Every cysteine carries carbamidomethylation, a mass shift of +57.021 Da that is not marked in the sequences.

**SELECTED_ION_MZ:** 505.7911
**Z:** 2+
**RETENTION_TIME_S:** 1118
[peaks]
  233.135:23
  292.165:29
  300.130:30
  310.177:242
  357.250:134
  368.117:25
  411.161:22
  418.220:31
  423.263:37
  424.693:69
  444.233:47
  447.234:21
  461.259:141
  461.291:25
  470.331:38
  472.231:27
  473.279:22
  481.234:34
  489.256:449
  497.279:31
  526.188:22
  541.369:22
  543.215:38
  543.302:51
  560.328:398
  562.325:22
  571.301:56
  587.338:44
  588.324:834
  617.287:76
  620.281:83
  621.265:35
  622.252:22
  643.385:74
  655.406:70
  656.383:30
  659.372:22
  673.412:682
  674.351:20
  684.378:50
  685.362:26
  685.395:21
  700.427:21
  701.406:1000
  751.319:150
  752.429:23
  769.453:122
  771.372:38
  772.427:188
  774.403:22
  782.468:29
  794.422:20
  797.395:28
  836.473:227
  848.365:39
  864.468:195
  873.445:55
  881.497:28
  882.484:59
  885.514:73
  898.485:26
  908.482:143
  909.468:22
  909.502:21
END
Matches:
1. RFNAVIYK (99%)
Modifications: none | Precursor mass error: -3.2 ppm | Intensity explained: 66% | Backbone bonds with an ion: 5 of 7 | Residues the ladder does not order: R1-N3
What each peak is: 292.17 y2-H2O | 310.18 y2 | 418.22 b3 | 423.26 y3 | 461.26 a4 | 472.23 b4-NH3 | 489.26 b4 | 497.28 prec-NH3(2+) | 560.33 a5 | 571.30 b5-NH3 | 588.32 b5 | 673.41 a6 | 684.38 b6-NH3 | 701.41 b6 | 836.47 a7 | 864.47 b7

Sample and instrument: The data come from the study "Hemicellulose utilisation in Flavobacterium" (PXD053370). The analysed material came from Flavobacterium sp. F52. Conditions of this sample: strain: DSM2064 (UW101); material: whole cells; medium: minimal A medium with xyloglucan. Enzyme used for proteolysis: trypsin. Acquisition was done on Orbitrap Fusion.